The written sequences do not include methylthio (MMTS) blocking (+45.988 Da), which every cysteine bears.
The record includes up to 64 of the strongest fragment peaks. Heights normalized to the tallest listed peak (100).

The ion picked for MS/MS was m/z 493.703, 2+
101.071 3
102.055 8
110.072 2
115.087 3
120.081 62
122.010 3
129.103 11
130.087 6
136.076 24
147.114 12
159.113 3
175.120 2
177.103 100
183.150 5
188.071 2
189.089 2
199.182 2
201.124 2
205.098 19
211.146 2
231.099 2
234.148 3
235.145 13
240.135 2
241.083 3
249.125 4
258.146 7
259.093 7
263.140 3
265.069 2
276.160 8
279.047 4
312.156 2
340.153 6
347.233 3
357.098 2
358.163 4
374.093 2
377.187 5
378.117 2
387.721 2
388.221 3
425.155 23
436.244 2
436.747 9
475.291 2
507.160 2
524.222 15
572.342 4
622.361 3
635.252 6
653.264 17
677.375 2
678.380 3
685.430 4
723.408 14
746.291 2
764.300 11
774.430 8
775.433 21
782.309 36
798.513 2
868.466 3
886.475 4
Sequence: GFEEVCEK
Assignment confidence: confident
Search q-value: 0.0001
Protein: Elongation factor G, mitochondrial (MEF1, P25039)
Protein's organism: Saccharomyces cerevisiae
Precursor neutral mass: 985.391 Da
Residues the ladder does not order: G1-F2
Annotated peaks: [(102.055, "E immonium"), (120.081, "F immonium"), (129.103, "y1-H2O"), (130.087, "y1-NH3"), (147.114, "y1"), (177.103, "a2"), (205.098, "b2"), (231.099, "internal EE-CO"), (241.083, "internal EE-H2O"), (258.146, "y2-H2O"), (259.093, "internal EE"), (276.160, "y2"), (279.047, "internal CE"), (340.153, "internal EEV-H2O"), (358.163, "internal EEV"), (378.117, "internal EVC"), (425.155, "y3"), (507.160, "internal EEVC"), (524.222, "y4"), (635.252, "y5-H2O"), (653.264, "y5"), (764.300, "y6-H2O"), (782.309, "y6")]

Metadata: Species: Saccharomyces cerevisiae. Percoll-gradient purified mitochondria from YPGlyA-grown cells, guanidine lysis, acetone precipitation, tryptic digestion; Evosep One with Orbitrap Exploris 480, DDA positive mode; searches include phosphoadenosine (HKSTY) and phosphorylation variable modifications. The sample: material: mitochondria; method: Orbitrap Exploris 480, DDA positive mode. Proteins were subjected to digestion with trypsin.